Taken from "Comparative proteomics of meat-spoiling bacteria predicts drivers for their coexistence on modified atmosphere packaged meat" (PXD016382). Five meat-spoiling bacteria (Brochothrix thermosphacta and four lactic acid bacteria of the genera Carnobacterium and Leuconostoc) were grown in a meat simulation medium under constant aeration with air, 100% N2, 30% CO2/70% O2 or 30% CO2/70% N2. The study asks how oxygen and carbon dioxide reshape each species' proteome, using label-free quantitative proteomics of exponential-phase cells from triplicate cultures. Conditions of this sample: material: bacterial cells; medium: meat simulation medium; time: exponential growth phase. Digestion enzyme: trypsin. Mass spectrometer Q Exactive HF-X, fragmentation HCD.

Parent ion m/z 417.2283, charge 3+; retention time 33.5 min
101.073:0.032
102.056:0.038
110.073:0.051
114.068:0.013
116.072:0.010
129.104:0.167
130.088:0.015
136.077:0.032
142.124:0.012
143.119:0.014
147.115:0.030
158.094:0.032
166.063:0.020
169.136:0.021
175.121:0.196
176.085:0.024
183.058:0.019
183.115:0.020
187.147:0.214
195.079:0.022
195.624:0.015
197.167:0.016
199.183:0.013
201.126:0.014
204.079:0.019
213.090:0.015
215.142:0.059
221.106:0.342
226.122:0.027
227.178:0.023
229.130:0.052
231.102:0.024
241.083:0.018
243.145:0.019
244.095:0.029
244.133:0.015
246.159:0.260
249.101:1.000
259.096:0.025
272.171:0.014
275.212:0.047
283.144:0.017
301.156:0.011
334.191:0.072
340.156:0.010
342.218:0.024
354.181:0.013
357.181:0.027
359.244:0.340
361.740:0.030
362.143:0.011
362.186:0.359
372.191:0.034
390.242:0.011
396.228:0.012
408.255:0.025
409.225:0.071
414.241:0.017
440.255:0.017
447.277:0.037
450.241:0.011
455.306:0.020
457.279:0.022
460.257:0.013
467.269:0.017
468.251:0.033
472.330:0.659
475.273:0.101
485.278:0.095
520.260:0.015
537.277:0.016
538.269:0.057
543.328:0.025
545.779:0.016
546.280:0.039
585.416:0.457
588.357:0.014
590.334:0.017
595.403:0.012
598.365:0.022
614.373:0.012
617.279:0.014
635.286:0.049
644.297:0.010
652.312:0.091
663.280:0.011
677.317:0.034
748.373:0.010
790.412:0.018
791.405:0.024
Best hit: KNEIINEYAR
Match probability: 99%
Molecular formula: C54H88N16O18 | Calculated mass: 1248.6463 Da | Precursor mass error: +13.4 ppm | Species: Leuconostoc gelidum | Precursor neutral mass: 1248.663 Da
What each peak is:
mz,ion
102.06,imm(E)
136.08,imm(Y)
158.09,y1-NH3
175.12,y1
226.12,b2-NH3
229.13,y2-NH3
243.15,b2
246.16,y2
354.18,b3-H2O
372.19,b3
409.23,y3
467.27,b4-H2O
468.25,b4-NH3
485.28,b4
520.26,y4-H2O
538.27,y4
598.37,b5
635.29,y5-NH3
652.31,y5
748.37,y6-NH3